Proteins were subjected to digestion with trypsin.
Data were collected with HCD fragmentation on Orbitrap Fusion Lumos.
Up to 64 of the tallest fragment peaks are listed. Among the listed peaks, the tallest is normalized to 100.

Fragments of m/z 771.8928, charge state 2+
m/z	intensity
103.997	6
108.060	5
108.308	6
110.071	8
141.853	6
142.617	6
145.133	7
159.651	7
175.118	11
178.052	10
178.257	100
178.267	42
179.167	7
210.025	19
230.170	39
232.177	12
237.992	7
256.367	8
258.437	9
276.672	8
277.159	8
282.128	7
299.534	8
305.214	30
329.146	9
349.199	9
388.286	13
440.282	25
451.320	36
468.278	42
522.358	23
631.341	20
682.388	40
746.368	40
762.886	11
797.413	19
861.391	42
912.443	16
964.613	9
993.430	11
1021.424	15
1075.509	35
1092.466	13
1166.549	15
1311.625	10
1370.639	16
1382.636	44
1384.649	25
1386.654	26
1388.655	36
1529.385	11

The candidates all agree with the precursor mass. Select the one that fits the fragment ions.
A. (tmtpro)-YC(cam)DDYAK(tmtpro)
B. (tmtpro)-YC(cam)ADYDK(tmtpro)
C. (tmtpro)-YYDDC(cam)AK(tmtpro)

C - (tmtpro)-YYDDC(cam)AK(tmtpro).

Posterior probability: 0.99
Explained peaks:
305.214  intact tag
440.282  a1
451.320  y1
468.278  b1
522.358  y2
631.341  b2
682.388  y3
746.368  b3
762.886  prec-18^2
797.413  y4
861.391  b4
912.443  y5
993.430  a5
1021.424  b5
1075.509  y6
1092.466  b6